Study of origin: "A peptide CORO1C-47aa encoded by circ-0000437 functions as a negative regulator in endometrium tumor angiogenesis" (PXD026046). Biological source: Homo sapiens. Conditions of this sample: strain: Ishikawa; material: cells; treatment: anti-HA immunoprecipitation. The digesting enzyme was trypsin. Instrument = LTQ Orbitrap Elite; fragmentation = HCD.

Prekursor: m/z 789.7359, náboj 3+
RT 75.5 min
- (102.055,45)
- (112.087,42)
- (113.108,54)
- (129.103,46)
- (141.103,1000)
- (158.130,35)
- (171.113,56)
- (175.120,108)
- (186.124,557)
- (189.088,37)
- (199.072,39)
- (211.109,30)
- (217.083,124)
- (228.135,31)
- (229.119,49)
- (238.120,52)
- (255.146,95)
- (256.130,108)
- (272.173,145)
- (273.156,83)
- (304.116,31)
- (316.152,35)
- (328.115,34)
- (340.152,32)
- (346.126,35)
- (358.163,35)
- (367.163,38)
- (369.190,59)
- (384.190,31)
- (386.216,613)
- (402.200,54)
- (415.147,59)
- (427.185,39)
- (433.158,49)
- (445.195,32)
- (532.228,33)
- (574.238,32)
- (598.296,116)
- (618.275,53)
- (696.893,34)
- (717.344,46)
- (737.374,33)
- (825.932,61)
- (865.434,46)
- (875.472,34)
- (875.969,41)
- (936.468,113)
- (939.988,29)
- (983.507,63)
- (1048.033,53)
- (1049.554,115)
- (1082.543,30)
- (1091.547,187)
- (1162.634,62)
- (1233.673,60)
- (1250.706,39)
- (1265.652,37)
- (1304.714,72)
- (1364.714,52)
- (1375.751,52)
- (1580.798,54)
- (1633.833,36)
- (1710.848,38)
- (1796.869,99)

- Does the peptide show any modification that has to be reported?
  Yes, it is modified: carbamidomethylation on the N-terminus.

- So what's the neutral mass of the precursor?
  The m/z less the proton mass (1.00728), all multiplied by 3, is 2366.186 Da.

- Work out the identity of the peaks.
  immonium E 102.055, immonium R-NH3 112.087, a1 158.130, y1 175.120, b1 186.124, internal SE-CO 189.088, internal SE-H2O 199.072, internal EV-H2O 211.109, internal SE 217.083, internal EV 229.119, b2-H2O 255.146, b2-NH3 256.130, y2 272.173, b2 273.156, internal SES 304.116, internal SEV 316.152, internal ESE-H2O 328.115, internal EVE-H2O 340.152, internal ESE 346.126, internal EVE 358.163, y3-NH3 369.190, b3-H2O 384.190, y3 386.216, b3 402.200, internal SESE 433.158, internal ESEV 445.195, y5 598.296, b5 618.275, y13²⁺ 696.893, b6 717.344, y6-NH3 737.374, y15²⁺ 825.932, y7-NH3 865.434, y16²⁺ 875.472, y16²⁺+i 875.969, y8-NH3 936.468, y17²⁺ 939.988, y18²⁺ 983.507, y19²⁺ 1048.033, y9-NH3 1049.554, y20-H2O²⁺ 1082.543, y20²⁺ 1091.547, y10-NH3 1162.634, y11-NH3 1233.673, y11 1250.706, y12-NH3 1304.714, y13-NH3 1375.751, y15-NH3 1633.833

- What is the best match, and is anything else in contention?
  [+57.0215]-KSESEVEEAAAIIAQRPDNPR
Confidence in the match: highly likely, 90%

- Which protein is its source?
  Drebrin (DBN1, Q16643), residues 271 to 291.